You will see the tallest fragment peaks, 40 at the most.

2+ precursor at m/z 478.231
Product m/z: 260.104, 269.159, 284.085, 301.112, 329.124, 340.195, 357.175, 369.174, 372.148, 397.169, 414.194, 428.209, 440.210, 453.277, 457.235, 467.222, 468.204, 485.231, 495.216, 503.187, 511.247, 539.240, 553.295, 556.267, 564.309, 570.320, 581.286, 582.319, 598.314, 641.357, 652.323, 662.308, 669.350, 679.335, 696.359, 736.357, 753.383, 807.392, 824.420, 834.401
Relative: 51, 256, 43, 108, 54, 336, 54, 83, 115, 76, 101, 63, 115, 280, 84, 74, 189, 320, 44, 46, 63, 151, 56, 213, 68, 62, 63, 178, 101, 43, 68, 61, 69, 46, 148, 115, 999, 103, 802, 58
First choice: MAGNELAIH
Est. probability: 99%
Close rivals: none in contention
Molecular formula: C40H66N12O13S | Monoisotopic mass: 954.4593 Da | Share of listed intensity explained: 65% | Backbone bonds with an ion: 7 of 8 | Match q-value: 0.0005 | Source protein: Laccase BP76 (A0A0S3AND7) | Residues: 130-138 | Measured neutral mass: 954.447 Da | Order not shown by the fragments: I8-H9
Labelled peaks: 260.10: b3; 269.16: y2; 301.11: int(GNE); 340.20: y3; 357.18: int(NEL); 372.15: int(AGNE); 414.19: int(GNEL); 428.21: int(NELA); 453.28: y4; 503.19: b5; 564.31: y5-H2O; 582.32: y5; 679.34: y6-NH3; 696.36: y6; 736.36: y7-NH3; 753.38: y7; 807.39: y8-NH3; 824.42: y8

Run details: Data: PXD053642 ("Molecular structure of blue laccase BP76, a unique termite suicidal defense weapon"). Sample: Neocapritermes taracua. The study determines the structure of the native blue laccase BP76 that termite workers store externally for suicidal colony defence. A single LC-MS/MS run of digested purified protein was used to characterise the modification product of a K189–C292 crosslink and to confirm suspected sequence mutations. Sample details: material: purified blue laccase BP76 protein; extract: LysC and trypsin digest. Enzymatic digestion was performed using trypsin. The spectra were recorded on timsTOF SCP.